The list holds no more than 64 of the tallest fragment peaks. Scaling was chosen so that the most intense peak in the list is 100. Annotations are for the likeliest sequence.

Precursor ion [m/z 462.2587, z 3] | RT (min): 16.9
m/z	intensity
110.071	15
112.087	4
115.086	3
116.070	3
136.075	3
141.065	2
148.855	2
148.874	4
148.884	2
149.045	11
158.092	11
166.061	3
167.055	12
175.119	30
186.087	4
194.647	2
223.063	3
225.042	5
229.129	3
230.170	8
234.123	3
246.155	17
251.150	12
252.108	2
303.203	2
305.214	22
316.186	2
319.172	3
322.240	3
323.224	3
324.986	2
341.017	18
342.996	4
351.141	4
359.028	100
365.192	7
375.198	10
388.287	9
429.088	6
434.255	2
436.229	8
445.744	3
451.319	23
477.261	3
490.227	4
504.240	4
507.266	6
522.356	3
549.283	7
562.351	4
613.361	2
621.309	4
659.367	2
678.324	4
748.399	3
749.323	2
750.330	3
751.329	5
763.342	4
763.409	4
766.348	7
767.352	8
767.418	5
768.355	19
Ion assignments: 451.32 -> y1 +K(+304.21) | 251.15 -> b2 +LH | 365.19 -> b3 +N | 436.23 -> b4 +A | 507.27 -> b5 +A | 621.31 -> b6 +N | 562.35 -> y2-NH3 | 110.07 -> immonium H | 305.21 -> whole tag
Proposed sequence: LHNAANANQK(+304.21) [99%]
Modifications: a TMTpro tag on K10; Chemical formula: C52[13C]7H98N18[15N]2O18; Monoisotopic mass: 1383.7544 Da; Mass error: -0.1 ppm; Share of listed intensity explained: 20%; Bonds covered: 6 of 9; Neutral mass: 1383.754 Da; Stretches of unproven order: L1-H2, A7-Q9

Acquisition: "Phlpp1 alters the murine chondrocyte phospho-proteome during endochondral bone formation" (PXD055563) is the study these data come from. The biological source of the sample is Mus musculus. Recorded for this sample: material: chondrocytes; extract: total protein (unenriched); fraction: 11. enzyme=trypsin. Acquired on Orbitrap Fusion Lumos.